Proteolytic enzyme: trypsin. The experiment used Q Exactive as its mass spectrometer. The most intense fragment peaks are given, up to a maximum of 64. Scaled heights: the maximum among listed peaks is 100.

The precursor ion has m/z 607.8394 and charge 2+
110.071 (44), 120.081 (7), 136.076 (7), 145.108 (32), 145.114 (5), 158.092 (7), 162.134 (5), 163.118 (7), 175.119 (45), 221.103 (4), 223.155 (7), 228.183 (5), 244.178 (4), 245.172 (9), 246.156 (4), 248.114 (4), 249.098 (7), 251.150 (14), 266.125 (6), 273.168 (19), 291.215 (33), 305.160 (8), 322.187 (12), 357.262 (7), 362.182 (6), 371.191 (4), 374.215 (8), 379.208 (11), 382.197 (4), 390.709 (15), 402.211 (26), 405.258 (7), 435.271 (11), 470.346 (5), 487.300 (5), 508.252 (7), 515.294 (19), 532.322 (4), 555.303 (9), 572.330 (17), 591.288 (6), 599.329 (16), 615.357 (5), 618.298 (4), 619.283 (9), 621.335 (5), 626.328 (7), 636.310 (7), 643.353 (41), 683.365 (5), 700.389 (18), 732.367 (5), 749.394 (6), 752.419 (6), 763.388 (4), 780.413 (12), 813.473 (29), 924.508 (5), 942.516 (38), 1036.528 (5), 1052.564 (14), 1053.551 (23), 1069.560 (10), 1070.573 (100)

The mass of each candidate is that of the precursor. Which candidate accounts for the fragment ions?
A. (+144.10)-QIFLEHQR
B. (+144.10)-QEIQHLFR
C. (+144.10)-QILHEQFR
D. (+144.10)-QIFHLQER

B, that is, (+144.10)-QEIQHLFR. A count of matched b and y ions gives 3 for A, 13 for B, 4 for C and 3 for D.

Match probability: 99%
Peak assignments:
110.07 → imm H
120.08 → imm F
145.11 → whole tag
158.09 → y1-17
175.12 → y1
223.16 → internal HL-28
245.17 → a1
251.15 → internal HL
266.13 → internal QH
273.17 → b1
305.16 → y2-17
322.19 → y2
371.19 → internal EIQ
374.22 → a2
379.21 → internal IQH
382.20 → b5-17^2
390.71 → b5^2
402.21 → b2
435.27 → y3
487.30 → a3
508.25 → internal EIQH
515.29 → b3
555.30 → y4-17
572.33 → y4
599.33 → precursor-17^2
615.36 → a4
626.33 → b4-17
643.35 → b4
683.37 → y5-17
700.39 → y5
752.42 → a5
763.39 → b5-17
780.41 → b5
813.47 → y6
924.51 → y7-18
942.52 → y7